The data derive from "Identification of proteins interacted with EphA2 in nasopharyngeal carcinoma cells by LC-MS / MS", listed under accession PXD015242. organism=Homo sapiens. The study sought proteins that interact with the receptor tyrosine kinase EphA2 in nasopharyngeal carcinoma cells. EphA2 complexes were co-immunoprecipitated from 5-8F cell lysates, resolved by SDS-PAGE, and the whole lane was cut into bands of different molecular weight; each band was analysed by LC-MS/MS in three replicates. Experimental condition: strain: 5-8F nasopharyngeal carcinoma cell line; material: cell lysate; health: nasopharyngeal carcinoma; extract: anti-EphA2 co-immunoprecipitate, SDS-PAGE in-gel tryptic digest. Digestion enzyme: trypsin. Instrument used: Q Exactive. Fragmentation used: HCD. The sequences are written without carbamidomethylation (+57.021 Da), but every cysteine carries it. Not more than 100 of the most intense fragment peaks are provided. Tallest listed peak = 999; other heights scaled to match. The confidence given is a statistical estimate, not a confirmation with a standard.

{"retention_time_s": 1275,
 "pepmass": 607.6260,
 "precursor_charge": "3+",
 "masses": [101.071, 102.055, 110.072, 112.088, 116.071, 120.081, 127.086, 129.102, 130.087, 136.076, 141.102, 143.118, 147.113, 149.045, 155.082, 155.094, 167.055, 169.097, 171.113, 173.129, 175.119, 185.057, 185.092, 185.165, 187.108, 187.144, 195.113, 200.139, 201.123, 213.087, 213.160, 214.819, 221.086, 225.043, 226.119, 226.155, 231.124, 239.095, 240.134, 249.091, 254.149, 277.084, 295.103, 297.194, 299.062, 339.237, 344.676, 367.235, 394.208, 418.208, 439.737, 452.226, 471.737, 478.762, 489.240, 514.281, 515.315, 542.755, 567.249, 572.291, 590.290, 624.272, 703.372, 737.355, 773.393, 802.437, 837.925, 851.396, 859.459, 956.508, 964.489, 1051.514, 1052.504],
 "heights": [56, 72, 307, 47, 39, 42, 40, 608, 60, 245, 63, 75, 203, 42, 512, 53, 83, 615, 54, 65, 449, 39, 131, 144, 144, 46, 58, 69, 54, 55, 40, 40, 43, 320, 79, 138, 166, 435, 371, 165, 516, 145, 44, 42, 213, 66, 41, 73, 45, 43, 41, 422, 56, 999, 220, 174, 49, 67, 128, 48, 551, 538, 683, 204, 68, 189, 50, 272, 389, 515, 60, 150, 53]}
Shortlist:
1. M[+15.9949]EIDKHSLNIGDYNR 0.99
Mods: oxidation on M1 | Calculated mass: 1819.8523 Da | From protein: Trinucleotide repeat-containing gene 6A protein (TNRC6A, Q8NDV7) | Species: Homo sapiens | Order taken from the database: M1-E2, I3-H6, Y13-N14
Interpreted peaks: 175.119 is y1 | 452.226 is y3 | 567.249 is y4 | 624.272 is y5 | 737.355 is y6 | 851.396 is y7 | 964.489 is y8 | 1051.514 is y9 | 277.084 is b2 | 542.755 is b9^2+ | 213.087 is b2-64 | 590.290 is b10-18^2+ | 249.091 is a2 | 102.055 is immonium E | 110.072 is immonium H | 112.088 is immonium R-17 | 136.076 is immonium Y
Likely interfering peptide: VSAPGVLTAQDR (2+, m/z 607.33): 187.108 is b2 | 489.240 is y4 | 703.372 is y6 | 802.437 is y7 | 859.459 is y8 | 956.508 is y9